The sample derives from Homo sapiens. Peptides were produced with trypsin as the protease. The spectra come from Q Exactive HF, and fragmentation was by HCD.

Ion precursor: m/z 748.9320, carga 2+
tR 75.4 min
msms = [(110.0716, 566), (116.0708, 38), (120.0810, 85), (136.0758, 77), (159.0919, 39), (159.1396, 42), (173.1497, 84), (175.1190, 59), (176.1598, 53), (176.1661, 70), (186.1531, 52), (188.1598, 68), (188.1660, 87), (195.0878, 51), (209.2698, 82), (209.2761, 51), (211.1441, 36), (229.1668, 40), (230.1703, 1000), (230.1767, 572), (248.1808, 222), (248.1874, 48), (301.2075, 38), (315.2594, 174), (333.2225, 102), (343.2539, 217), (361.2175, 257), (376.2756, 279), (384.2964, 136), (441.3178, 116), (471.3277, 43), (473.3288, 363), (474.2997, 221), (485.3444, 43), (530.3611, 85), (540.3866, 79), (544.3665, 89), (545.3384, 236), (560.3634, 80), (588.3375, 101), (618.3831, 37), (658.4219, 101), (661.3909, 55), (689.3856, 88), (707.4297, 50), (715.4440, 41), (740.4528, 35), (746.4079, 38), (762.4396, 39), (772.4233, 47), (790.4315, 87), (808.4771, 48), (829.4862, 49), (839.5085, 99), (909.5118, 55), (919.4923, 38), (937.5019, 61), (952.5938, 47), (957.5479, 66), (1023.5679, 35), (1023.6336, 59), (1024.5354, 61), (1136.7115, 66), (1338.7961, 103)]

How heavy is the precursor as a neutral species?
(m/z − 1.00728) × 2 = 1495.849 Da.

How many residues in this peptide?
9 residues.

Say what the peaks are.
120.0810: imm F | 230.1703: intact tag | 315.2594: a1 | 343.2539: b1 | 376.2756: y1 | 473.3288: y2 | 474.2997: b2 | 560.3634: y3 | 588.3375: b3 | 661.3909: a4 | 689.3856: b4 | 707.4297: y4 | 762.4396: a5 | 772.4233: b5-H2O | 790.4315: b5 | 808.4771: y5 | 909.5118: a6 | 919.4923: b6-H2O | 937.5019: b6 | 1023.5679: y7 | 1024.5354: b7

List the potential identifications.
- [+229.1629]-LMNTTFSPK[+229.1629] [very strong]

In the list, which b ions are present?
b1, b2, b3, b4, b5, b6 and b7.

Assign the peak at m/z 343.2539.
The peak at m/z 343.2539 belongs to b1, i.e. the first residue (L), charge 1+.